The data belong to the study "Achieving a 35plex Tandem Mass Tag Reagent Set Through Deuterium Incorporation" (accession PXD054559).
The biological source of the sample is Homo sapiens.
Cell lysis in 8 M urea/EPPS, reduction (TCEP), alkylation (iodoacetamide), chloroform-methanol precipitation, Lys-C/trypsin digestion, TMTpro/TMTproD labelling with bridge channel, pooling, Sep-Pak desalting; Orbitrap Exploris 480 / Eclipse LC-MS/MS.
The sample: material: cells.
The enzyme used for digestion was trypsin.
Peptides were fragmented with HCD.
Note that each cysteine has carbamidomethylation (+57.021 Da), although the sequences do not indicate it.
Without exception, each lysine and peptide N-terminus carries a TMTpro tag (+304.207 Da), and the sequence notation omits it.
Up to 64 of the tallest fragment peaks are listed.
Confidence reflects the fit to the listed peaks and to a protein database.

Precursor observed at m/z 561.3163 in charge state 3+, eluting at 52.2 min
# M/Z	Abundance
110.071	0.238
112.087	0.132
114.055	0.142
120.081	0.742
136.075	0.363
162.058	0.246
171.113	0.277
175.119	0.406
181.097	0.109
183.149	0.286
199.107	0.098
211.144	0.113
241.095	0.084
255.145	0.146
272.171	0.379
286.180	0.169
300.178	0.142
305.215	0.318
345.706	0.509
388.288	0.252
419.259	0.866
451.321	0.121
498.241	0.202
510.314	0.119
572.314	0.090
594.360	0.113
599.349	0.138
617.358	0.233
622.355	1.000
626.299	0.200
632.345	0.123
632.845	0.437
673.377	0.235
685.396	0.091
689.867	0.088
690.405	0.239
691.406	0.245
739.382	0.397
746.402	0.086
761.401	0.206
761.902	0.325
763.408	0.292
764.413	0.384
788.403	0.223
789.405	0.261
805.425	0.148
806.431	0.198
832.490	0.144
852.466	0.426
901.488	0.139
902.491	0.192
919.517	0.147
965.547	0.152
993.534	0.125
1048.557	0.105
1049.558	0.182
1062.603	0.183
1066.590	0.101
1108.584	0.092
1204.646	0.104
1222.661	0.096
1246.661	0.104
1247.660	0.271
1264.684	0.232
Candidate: NPTFLDYVRPR
Estimated confidence: confident
Monoisotopic mass: 1680.9272 Da
Share of listed intensity explained: 38%
Cleavages seen: 6 of 10
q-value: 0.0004
Protein: Sterol O-acyltransferase 1 (SOAT1, P35610)
Residues: 532-542
Protein's organism: Homo sapiens
Order not fixed by the main ion series: P2-T3, F4-L5, Y7-R9
Identified fragments: 419.259 b1; 120.081 immonium F; 345.706 y5^2+; 175.119 y1; 272.171 y2; 136.075 immonium Y; 305.215 cleaved tag; 690.405 y5; 673.377 y5-NH3; 617.358 b3; 788.403 y6-NH3; 805.425 y6; 255.145 y2-NH3; 901.488 y7-NH3; 599.349 b3-H2O; 112.087 immonium R-NH3; 632.345 y10^2+; 510.314 y4-NH3; 1048.557 y8-NH3; 1246.661 y10-NH3